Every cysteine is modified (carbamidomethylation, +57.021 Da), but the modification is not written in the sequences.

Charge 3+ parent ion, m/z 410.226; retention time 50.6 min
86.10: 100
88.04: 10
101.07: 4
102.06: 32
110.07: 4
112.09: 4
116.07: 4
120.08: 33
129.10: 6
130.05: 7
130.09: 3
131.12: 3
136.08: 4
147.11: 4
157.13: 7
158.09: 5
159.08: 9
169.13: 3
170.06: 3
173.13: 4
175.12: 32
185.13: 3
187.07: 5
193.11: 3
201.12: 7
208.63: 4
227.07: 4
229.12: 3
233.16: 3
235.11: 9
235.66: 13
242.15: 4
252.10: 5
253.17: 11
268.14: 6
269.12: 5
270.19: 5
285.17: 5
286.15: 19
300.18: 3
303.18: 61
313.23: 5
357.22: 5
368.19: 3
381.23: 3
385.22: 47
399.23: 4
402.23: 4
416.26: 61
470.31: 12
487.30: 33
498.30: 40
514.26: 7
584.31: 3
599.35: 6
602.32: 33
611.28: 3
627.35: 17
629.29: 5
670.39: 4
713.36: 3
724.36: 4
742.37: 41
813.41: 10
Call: IDREEVAQLR 0.75; else IDREEVALQR 0.20
Neutral mass: 1227.656 Da
Fragment matches (top candidate):
L/I immonium 86.10
D immonium 88.04
Q immonium 101.07
E immonium 102.06
R-NH3 immonium 112.09
y1-NH3 158.09
y1 175.12
b3++ 193.11
a2 201.12
y3++ 208.63
b2 229.12
internal QL 242.15
internal RE-H2O 268.14
y2-H2O 270.19
internal RE 286.15
a3 357.22
b3-NH3 368.19
b3 385.22
y3-NH3 399.23
y3 416.26
y4 487.30
b4 514.26
b6-H2O 724.36
b6 742.37
b7 813.41

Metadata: Sample origin: Dicentrarchus labrax. Recorded for this sample: material: liver; time: 85 days of feeding. Proteolysis: trypsin. The mass spectrometer was Q Exactive.